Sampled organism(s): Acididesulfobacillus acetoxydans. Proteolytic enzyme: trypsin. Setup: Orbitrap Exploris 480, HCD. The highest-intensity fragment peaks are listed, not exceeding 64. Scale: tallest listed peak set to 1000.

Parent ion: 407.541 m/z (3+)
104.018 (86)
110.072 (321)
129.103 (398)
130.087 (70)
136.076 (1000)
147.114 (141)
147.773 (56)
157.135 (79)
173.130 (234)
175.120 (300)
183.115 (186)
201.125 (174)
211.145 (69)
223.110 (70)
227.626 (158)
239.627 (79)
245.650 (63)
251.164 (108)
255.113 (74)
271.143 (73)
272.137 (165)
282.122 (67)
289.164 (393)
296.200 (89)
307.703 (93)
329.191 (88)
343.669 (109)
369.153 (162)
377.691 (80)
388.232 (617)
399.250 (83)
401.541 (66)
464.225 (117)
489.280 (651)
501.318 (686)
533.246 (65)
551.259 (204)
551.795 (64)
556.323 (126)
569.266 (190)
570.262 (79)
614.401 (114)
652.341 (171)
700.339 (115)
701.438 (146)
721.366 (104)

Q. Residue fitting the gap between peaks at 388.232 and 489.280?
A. Gap 101.048: threonine (T), residue mass 101.048.

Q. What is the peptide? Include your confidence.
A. {"SGHSISYTVNR": "99%"}

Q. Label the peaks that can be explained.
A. 175.120: y_1, 289.164: y_2, 388.232: y_3, 489.280: y_4, 652.341: y_5, 282.122: b_3, 369.153: b_4, 569.266: b_6, 272.137: y_2-NH3, 721.366: y_6-H2O, 464.225: b_5-H2O, 551.259: b_6-H2O, 401.541: p-H2O³⁺, 173.130: int(SI-CO), 183.115: int(SI-H2O), 201.125: int(SI), 110.072: immonium H, 136.076: immonium Y

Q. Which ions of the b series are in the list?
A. b3, b4 and b6.